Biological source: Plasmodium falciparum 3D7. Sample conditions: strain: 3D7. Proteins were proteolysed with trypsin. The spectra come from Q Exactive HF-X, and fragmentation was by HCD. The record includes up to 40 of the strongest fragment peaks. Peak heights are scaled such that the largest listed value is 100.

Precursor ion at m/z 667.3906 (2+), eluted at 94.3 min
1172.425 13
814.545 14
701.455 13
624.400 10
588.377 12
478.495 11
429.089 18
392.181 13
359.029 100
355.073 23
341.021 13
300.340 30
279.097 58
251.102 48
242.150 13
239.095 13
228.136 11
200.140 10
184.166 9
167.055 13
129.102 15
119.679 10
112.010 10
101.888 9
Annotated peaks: 129.102 (y1-18), 251.102 (a2), 279.097 (b2), 392.181 (b3), 588.377 (y5), 701.455 (y6), 814.545 (y7)
Candidates:
* DYIQLINIITK, 99%
Modified residues: none
Molecular formula: C62H104N14O18
Error: +1.0 ppm
Taxon: Plasmodium falciparum
Neutral mass: 1332.767 Da
Order not shown by the fragments: D1-Y2, N7-K11